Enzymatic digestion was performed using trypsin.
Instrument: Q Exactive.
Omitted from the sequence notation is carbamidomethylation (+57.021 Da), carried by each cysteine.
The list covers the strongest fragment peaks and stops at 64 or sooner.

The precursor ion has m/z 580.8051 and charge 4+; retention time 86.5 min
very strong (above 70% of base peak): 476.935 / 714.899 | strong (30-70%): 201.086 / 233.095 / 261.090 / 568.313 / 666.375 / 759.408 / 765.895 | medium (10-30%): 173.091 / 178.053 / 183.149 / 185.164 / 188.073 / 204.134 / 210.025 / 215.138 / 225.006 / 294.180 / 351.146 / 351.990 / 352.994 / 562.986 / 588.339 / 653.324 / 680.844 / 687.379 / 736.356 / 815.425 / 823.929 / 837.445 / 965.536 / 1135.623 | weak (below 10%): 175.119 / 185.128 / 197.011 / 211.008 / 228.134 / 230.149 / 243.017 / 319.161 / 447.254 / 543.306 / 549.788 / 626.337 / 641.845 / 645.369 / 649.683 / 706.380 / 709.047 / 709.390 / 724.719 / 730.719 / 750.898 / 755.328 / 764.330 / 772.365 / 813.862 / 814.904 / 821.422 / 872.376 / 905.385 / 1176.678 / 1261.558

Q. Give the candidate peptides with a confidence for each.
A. MEIATKEPMNPIKQYVKDGK, almost certain

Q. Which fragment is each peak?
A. 261.090 -> b2, 233.095 -> a2, 759.408 -> y13++, 204.134 -> y2, 815.425 -> y14-NH3++, 823.929 -> y14++, 965.536 -> y8, 687.379 -> y18+++, 837.445 -> y7, 588.339 -> y10++, 649.683 -> y17+++, 709.390 -> y6, 750.898 -> y13-NH3++, 447.254 -> y4, 319.161 -> y3, 645.369 -> y11++

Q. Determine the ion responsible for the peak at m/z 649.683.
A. The peak at m/z 649.683 is y17+++: the last 17 residues (ATKEPMNPIKQYVKDGK), charge 3+.

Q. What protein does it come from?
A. Inorganic pyrophosphatase 2, mitochondrial (PPA2, Q9H2U2, Homo sapiens), residues 106 to 125.